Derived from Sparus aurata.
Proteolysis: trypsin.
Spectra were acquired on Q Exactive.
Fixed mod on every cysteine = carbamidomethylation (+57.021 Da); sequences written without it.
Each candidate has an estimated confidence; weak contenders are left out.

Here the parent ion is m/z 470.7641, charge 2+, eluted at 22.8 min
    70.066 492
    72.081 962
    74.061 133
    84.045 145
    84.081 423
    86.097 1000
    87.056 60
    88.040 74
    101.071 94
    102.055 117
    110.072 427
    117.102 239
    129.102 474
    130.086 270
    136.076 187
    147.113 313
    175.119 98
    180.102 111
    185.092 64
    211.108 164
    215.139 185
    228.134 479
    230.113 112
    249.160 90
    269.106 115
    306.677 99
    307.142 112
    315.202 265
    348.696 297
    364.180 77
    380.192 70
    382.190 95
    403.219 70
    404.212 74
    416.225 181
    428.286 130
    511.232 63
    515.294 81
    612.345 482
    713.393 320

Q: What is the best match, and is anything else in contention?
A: VQTPVSGPR
Conf.: almost certain

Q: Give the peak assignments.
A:
immonium P: 70.066
immonium V: 72.081
immonium T: 74.061
immonium Q-NH3: 84.045
immonium Q: 101.071
y1: 175.119
b2-NH3: 211.108
b2: 228.134
y6++: 306.677
y4: 416.225
y5: 515.294
y7: 713.393

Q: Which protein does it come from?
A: Tripartite motif-containing protein 16-like (A0A671U8S0), residues 534 to 542 (not unique: other genes encoding it, 12).

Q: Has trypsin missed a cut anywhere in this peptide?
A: No site was missed.

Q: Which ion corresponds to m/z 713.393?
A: The annotation at m/z 713.393 is y7, which stands for the last 7 residues (TPVSGPR), charge 1+.

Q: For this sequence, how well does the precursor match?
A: Referenced to the computed m/z of 470.7642, the error is -0.1 ppm.